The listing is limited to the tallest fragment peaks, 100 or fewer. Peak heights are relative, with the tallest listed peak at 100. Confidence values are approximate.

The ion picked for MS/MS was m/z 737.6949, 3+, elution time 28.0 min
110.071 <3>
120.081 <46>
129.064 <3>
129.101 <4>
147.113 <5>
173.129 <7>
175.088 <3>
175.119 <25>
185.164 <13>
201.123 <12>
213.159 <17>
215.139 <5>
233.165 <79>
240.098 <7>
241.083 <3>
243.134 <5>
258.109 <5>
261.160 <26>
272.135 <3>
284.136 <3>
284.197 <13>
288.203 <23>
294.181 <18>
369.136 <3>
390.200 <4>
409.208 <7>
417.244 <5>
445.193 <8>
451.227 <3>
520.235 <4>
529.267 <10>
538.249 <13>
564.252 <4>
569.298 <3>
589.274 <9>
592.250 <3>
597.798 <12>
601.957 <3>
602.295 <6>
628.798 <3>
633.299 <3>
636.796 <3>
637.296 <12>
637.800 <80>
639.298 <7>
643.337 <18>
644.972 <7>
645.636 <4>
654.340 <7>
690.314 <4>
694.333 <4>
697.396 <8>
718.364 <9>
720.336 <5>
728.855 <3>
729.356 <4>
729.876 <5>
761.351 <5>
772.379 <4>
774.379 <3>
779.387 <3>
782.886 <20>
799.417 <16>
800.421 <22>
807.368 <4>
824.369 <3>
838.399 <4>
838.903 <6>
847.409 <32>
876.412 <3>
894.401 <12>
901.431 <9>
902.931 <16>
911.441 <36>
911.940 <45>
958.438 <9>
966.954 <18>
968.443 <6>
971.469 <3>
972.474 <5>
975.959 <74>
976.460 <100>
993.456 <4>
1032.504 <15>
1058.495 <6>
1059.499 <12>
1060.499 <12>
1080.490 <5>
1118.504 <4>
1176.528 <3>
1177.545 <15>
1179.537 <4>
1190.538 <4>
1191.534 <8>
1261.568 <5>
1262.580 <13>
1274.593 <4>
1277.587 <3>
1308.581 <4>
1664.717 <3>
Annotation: 110.071 (Imm-H); 120.081 (Imm-F); 175.119 (y1); 215.139 (int LE-CO); 233.165 (a2); 240.098 (int EQ-H2O); 243.134 (int LE); 258.109 (int EQ); 261.160 (b2); 288.203 (y2); 390.200 (b3); 417.244 (y3); 529.267 (y8++); 589.274 (y9-NH3++); 597.798 (y9++); 643.337 (y5); 654.340 (y10++); 718.364 (y11++); 720.336 (b11++); 772.379 (y6); 774.379 (y12-NH3++); 782.886 (y12++); 838.399 (y13-H2O++); 838.903 (y13-NH3++); 847.409 (y13++); 901.431 (y7); 902.931 (y14-NH3++); 911.441 (y14++); 911.940 (y14++ iso1); 966.954 (y15-H2O++); 975.959 (y15++); 976.460 (y15++ iso1); 1032.504 (y16++); 1177.545 (y9-NH3)
Candidate: FLEQEEQLHREEPEELR - very high
Molecular formula: C95H147N27O34 | Calculated monoisotopic mass: 2210.0604 Da | Mass error: +1.1 ppm | Explained intensity: 59% | Cleavages seen: 15 of 16 | Source protein: Trichohyalin (TCHH, A0A3Q1LZM5) | Measured neutral mass: 2210.063 Da
Probable co-eluting peptide: VLAMSGDPNYLHR [z=2] - 213.159 (b2); 284.197 (b3); 799.417 (y6); 971.469 (y8); 1058.495 (y9)

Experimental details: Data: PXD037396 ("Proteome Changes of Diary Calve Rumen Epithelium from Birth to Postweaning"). Source species: Bos taurus. Sample conditions: strain: Holstein; material: rumen epithelium. Peptides were generated by digestion with trypsin. The fragmentation method was HCD, and the measurements were made on Q Exactive HF.